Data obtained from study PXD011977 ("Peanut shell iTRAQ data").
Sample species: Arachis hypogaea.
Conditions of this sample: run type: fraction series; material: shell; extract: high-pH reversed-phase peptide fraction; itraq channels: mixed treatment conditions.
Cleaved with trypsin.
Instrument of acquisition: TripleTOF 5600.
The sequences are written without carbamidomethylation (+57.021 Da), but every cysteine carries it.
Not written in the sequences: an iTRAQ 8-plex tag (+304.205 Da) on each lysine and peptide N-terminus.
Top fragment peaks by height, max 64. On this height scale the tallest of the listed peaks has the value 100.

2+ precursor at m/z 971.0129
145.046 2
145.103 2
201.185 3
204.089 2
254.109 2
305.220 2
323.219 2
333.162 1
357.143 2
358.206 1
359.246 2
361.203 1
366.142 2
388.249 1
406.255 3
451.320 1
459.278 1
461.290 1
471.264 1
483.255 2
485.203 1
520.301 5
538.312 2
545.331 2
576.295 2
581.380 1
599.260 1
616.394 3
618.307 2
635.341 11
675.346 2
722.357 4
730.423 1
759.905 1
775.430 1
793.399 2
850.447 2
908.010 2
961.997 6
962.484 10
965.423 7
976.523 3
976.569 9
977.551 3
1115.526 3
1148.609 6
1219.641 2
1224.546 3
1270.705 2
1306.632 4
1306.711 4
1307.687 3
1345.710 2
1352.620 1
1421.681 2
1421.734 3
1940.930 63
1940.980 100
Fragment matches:
359.25: y3+
545.33: y5+
976.52: y10+
1148.61: y12+
1219.64: y13+
1421.68: y15+
406.26: b1+
520.30: b2+
635.34: b3+
722.36: b4+
793.40: b5+
1224.55: b10+
618.31: b3-NH3+
962.00: precursor-H2O++
962.48: precursor-NH3++
1940.98: precursor+
Peptide: TNDSAGDGTTTASVLAR
P(correct): 0.99
Alternatives: n/a
Monoisotopic mass: 1939.9754 Da
Mass error: +18.5 ppm
Explained intensity: 51%
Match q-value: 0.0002
Measured neutral mass: 1940.011 Da
Stretches of unproven order: G6-D7, G8-T10, T11-A12, S13-V14, L15-R17